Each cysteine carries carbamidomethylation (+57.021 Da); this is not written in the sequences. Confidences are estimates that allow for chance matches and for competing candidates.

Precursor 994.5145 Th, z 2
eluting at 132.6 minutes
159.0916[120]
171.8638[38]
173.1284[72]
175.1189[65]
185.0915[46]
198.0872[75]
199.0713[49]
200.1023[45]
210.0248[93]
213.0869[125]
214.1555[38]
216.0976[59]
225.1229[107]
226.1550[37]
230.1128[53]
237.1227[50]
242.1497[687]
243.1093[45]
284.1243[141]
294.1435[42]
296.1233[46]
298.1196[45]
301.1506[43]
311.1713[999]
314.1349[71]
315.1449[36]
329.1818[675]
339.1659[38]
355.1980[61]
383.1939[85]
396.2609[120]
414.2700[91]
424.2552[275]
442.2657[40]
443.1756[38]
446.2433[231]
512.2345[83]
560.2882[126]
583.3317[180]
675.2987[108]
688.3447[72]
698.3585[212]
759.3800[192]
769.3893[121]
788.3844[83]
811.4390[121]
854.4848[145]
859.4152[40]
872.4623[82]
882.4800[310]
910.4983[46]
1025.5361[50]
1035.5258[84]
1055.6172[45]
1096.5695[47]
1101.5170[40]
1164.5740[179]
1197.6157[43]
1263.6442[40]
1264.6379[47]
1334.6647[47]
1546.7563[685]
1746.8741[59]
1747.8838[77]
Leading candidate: IQSIPDAVEYIAQNPMAK (99%)
Mods: none
Mass error: +3.0 ppm
Intensity explained: 68%
Source protein: Acyl carrier protein (LtaPh_2702800, A0A640KIZ3)
Organism: Leishmania tarentolae
Observed mass: 1987.014 Da
Residues whose order the peaks leave open: I1-Q2, P5-D6, P15-K18
Ion assignments:
- y4, 446.2433
- y5 +N, 560.2882
- y6 +Q, 688.3447
- y7 +A, 759.3800
- y8 +I, 872.4623
- y9 +Y, 1035.5258
- y10 +E, 1164.5740
- y11 +V, 1263.6442
- y12 +A, 1334.6647
- y14 +PD, 1546.7563
- y16 +SI, 1746.8741
- b2 +IQ, 242.1497
- b3 +S, 329.1818
- b4 +I, 442.2657
- b2-17, 225.1229
- b3-18, 311.1713
- b4-18, 424.2552
- a2, 214.1555
- a4, 414.2700
- int. PD-28, 185.0915
- int. QS-18, 198.0872
- int. AQ, 200.1023
- int. PD, 213.0869
- int. QS, 216.0976
- int. QN, 243.1093
- int. PDA, 284.1243
- int. PDAV, 383.1939
- int. PDAVE, 512.2345
- int. PDAVEY, 675.2987
- y11+i, 1264.6379
- y16+i, 1747.8838

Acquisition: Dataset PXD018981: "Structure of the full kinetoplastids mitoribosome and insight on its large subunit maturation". The study's record names Leishmania tarentolae and Trypanosoma cruzi cruzi. Protease for the digest: trypsin. The mass spectrometer used was Q Exactive, with HCD as the fragmentation method.